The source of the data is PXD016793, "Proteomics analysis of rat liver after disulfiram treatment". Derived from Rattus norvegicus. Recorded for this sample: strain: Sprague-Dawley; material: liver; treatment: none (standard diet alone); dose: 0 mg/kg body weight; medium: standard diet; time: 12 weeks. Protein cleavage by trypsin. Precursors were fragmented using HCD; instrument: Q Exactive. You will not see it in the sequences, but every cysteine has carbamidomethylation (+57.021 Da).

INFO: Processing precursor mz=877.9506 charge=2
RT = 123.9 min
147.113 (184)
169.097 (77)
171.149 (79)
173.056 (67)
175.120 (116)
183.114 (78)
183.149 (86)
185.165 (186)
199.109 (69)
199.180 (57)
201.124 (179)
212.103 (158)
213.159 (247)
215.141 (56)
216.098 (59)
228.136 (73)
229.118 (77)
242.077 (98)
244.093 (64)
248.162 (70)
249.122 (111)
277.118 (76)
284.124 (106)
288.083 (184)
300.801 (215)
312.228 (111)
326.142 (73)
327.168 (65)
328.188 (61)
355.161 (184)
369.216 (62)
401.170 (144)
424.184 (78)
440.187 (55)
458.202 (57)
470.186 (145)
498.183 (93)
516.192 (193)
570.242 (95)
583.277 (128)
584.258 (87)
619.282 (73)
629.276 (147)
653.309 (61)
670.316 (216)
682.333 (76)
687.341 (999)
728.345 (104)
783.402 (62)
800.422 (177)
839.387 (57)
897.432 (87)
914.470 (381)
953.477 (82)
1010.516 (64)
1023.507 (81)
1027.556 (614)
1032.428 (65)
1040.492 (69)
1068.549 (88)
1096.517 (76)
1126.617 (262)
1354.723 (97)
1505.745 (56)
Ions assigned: [(147.113, "y1"), (173.056, "b2"), (185.165, "internal LV-CO"), (201.124, "internal S(fo)I-CO"), (212.103, "internal PN"), (213.159, "internal LV"), (216.098, "internal NT"), (228.136, "internal IN"), (229.118, "internal S(fo)I"), (248.162, "y2"), (288.083, "b3"), (328.188, "internal DLV"), (401.170, "b4"), (440.187, "internal PNNN"), (498.183, "b5-H2O"), (516.192, "b5"), (629.276, "b6"), (670.316, "y6-NH3"), (687.341, "y6"), (728.345, "b7"), (783.402, "y7-NH3"), (800.422, "y7"), (897.432, "y8-NH3"), (914.470, "y8"), (1010.516, "y9-NH3"), (1027.556, "y9"), (1068.549, "b10"), (1126.617, "y10"), (1354.723, "y12")]
Candidate sequences:
#1 DGS(fo)IDLVINLPNNNTK	70%
#2 (fo)-DGSIDLVINLPNNNTK	20%
From protein: Carbamoyl-phosphate synthase [ammonia], mitochondrial (Cps1, P07756); Protein's organism: Rattus norvegicus